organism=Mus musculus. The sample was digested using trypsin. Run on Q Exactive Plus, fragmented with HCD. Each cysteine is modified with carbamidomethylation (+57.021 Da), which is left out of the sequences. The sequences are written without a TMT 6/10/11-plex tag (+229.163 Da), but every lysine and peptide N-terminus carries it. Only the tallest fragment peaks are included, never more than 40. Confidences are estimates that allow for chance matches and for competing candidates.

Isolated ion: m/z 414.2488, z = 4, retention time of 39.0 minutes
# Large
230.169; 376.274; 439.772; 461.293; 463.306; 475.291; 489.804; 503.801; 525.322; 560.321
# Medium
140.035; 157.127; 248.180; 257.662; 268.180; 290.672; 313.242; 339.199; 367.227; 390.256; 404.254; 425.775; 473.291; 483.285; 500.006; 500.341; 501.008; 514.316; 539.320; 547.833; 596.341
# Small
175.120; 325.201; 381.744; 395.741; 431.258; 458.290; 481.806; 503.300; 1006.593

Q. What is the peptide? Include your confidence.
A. NRPPLAAGANSK
Chance of being right: 99%
Close rivals: none found

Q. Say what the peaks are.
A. 230.169 (intact tag), 290.672 (b3-NH3^2), 339.199 (b4-NH3^2), 376.274 (y1), 395.741 (b5-NH3^2), 404.254 (b5^2), 431.258 (b6-NH3^2), 439.772 (b6^2), 463.306 (y2), 475.291 (b7^2), 483.285 (b2-NH3), 503.801 (b8^2), 539.320 (b9^2), 560.321 (y3-NH3), 596.341 (b10^2), 1006.593 (b8)